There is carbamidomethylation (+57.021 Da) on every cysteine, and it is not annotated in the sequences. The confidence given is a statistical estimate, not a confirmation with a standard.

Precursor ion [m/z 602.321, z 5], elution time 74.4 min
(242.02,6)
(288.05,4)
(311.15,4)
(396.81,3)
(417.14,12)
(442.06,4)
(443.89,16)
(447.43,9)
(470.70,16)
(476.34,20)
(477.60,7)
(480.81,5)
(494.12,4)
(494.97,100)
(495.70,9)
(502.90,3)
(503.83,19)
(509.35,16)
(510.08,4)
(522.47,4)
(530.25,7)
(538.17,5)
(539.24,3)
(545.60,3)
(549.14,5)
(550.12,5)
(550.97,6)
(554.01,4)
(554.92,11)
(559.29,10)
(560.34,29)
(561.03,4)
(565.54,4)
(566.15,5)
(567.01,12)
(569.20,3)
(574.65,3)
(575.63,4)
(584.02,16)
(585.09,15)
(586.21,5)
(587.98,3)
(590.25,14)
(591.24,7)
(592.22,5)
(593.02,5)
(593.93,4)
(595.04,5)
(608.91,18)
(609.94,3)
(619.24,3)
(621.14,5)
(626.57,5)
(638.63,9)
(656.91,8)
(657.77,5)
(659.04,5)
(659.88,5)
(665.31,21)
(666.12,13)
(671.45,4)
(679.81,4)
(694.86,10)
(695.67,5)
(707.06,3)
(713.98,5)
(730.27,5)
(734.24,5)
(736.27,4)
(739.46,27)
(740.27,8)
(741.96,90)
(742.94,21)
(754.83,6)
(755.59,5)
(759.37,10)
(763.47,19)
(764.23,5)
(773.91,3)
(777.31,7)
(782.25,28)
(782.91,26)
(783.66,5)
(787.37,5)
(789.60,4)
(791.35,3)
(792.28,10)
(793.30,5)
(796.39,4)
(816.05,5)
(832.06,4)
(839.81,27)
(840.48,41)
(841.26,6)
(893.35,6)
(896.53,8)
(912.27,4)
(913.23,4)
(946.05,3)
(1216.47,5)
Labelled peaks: y15^2+ at 741.96, y15^3+ at 494.97, y17^2+ at 839.81, y17^3+ at 560.34, y19^2+ at 946.05, y22^3+ at 739.46, b8 at 792.28, b11^2+ at 559.29, b12^2+ at 608.91, b13^2+ at 665.31, b15^2+ at 763.47, b8 iso1 at 793.30
Shortlist:
* HIADLAGNPDLVLPVPAFNVINGGSHAGNK (0.99)
PTMs: none | Monoisotopic mass: 3006.5676 Da | Backbone bonds with an ion: 5 of 29 | Neutral mass: 3006.569 Da

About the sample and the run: Proteolysis was carried out with trypsin. Ions fragmented via CID. Fragment tolerance: 0.5 m/z.